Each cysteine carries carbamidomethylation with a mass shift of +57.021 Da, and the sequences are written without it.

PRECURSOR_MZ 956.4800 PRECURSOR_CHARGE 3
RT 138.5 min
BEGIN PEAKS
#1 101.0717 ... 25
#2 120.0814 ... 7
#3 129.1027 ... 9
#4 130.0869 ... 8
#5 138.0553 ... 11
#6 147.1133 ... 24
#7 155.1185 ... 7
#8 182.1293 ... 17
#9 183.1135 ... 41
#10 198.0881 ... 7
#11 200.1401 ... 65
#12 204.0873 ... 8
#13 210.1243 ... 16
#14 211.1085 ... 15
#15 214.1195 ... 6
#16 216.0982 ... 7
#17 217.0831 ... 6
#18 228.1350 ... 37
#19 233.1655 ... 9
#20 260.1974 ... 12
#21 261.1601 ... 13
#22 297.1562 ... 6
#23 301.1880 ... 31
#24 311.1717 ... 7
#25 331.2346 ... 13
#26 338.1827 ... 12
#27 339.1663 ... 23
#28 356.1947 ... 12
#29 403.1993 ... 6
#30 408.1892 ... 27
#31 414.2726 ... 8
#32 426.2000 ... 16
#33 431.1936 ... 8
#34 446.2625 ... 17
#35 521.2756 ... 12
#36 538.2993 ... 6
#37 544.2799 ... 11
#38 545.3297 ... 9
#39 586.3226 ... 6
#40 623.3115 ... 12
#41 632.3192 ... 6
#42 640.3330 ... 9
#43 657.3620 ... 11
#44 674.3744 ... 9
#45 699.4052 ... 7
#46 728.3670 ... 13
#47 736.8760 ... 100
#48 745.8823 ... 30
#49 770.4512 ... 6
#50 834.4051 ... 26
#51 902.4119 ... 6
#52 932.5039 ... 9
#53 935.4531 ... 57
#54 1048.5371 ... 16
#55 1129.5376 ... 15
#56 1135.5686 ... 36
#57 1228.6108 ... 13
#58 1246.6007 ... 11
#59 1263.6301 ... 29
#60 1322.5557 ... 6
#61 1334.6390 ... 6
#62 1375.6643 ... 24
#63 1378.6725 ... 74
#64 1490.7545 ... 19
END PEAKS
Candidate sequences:
#1 QAKQESTEYRRQVQSLTCEVDALK (99%)
Mods: only the fixed ones | Calculated mass: 2866.4243 Da | Bonds covered: 12 of 23 | Protein: Vimentin (VIM, P08670)
Explained peaks:
147.1133	y1
260.1974	y2
331.2346	y3
446.2625	y4
545.3297	y5
674.3744	y6
834.4051	y7
935.4531	y8
1048.5371	y9
1135.5686	y10
1263.6301	y11
632.3192	y11^2+
1490.7545	y13
745.8823	y13^2+
129.1027	y1-18
130.0869	y1-17
1246.6007	y11-17
623.3115	y11-18^2+
736.8760	y13-18^2+
311.1717	b3-17
101.0717	a1
198.0881	internal QS-18
200.1401	internal AK
216.0982	internal QS
217.0831	internal ES
228.1350	internal QV
356.1947	internal QVQ

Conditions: Sample origin: Homo sapiens. The sample: material: cells; extract: HLA class I bound peptides (immunoprecipitation); fraction: SCX fraction 1. Ion dissociation was performed by HCD.